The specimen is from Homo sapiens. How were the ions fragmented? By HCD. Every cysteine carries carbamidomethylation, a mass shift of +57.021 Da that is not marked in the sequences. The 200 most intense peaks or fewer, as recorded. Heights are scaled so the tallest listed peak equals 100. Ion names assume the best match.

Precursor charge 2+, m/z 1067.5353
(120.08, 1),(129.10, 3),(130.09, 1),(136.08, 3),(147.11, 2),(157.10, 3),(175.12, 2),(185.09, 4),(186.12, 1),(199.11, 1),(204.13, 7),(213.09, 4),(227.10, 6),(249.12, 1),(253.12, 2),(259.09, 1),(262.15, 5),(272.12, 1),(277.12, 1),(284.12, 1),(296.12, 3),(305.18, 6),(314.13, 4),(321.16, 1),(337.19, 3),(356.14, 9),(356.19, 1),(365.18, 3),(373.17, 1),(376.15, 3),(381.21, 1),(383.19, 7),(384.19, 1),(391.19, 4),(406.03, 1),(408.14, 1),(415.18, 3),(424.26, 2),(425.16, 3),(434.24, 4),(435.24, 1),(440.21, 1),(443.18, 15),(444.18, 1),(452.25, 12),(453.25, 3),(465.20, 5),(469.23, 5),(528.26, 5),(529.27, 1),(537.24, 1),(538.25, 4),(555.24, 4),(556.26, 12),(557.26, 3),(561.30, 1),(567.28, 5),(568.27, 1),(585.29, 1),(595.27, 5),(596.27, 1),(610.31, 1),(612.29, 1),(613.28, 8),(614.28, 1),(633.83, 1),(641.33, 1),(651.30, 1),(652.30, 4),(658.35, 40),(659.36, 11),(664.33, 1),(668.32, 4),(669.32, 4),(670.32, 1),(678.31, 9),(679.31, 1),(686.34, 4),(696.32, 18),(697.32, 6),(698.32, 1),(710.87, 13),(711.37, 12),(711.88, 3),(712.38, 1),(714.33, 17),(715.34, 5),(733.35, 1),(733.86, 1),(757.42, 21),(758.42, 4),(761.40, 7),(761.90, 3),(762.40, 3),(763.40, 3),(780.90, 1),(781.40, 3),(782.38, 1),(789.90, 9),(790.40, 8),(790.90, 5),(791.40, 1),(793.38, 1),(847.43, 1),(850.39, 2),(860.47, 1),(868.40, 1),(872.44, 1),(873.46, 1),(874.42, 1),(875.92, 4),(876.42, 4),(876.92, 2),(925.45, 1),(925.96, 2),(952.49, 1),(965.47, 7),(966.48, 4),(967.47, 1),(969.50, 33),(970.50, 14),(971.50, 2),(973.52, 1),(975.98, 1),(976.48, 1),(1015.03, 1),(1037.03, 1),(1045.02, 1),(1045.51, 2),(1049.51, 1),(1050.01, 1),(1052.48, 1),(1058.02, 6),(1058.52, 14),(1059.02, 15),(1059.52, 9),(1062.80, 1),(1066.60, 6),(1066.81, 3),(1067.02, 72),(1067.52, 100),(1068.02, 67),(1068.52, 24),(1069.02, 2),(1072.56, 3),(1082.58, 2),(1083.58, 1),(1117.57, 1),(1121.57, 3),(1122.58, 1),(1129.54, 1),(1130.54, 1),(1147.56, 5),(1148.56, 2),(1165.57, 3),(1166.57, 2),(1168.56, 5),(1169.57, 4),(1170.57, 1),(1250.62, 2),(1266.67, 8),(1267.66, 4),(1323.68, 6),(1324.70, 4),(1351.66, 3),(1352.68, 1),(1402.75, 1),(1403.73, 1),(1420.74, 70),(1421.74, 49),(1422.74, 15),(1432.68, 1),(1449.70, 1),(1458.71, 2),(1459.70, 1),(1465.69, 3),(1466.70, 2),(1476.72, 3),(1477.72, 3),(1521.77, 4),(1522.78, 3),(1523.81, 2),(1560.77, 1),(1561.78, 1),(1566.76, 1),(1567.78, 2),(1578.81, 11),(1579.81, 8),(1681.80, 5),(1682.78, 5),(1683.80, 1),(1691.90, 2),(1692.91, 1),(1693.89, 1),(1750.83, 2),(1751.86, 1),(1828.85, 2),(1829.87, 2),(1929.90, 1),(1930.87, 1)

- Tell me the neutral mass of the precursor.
  2133.056 Da, i.e. (m/z − 1.00728) × 2.

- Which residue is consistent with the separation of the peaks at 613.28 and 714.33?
  The two peaks differ by 101.05; this matches threonine (T), residue mass 101.05.

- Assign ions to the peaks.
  {"1420.74": "y14", "1421.74": "y14 iso1", "658.35": "y6", "969.50": "y9", "757.42": "y7", "696.32": "b7-18", "714.33": "b7", "443.18": "b4", "1422.74": "y14 iso2", "970.50": "y9 iso1", "710.87": "y14^2", "452.25": "internal-PGPSL", "711.37": "y14^2 iso1", "556.26": "b5", "1578.81": "y16", "659.36": "y6 iso1", "356.14": "internal-PEE", "1266.67": "y12", "1579.81": "y16 iso1", "613.28": "b6", "761.40": "y15^2", "1323.68": "y13", "697.32": "b7-18 iso1", "227.10": "internal-PE", "715.34": "b7 iso1", "595.27": "b6-18", "262.15": "y2", "528.26": "a5", "469.23": "internal-PEEL", "1147.56": "b12-18", "314.13": "b3", "185.09": "b2", "686.34": "a7", "758.42": "y7 iso1", "538.25": "b5-18", "213.09": "internal-PD", "391.19": "y3", "1165.57": "b12", "762.40": "y15^2 iso2", "557.26": "b5 iso1", "453.25": "internal-PGPSL iso1", "711.88": "y14^2 iso2", "425.16": "b4-18", "1477.72": "b15 iso1", "761.90": "y15^2 iso1", "157.10": "a2", "781.40": "y16-17^2", "1476.72": "b15", "296.12": "b3-18", "415.18": "a4", "1082.58": "y10", "1458.71": "b15-18", "971.50": "y9 iso2", "1148.56": "b12-18 iso1", "175.12": "y1", "1691.90": "y17", "850.39": "b9-18", "259.09": "internal-EE", "868.40": "b9", "444.18": "b4 iso1", "780.90": "y16-18^2", "1459.70": "b15-18 iso1", "561.30": "y5", "199.11": "internal-TP", "793.38": "b8-18", "614.28": "b6 iso1", "1403.73": "y14-17", "1052.48": "b11", "712.38": "y14^2 iso3", "1692.91": "y17 iso1", "529.27": "a5 iso1", "596.27": "b6-18 iso1", "698.32": "b7-18 iso2", "1083.58": "y10 iso1", "641.33": "y6-17", "585.29": "a6", "633.83": "y12^2", "872.44": "y8"}

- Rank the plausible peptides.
  SPEELGTPGPSLPDVPGIESR - 99%

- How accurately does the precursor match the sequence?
  From the calculated m/z, 1067.5368, an error of -1.4 ppm follows.

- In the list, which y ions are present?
  y1, y2, y3, y5, y6, y7, y8, y9, y10, y12, y13, y14, y15, y16 and y17.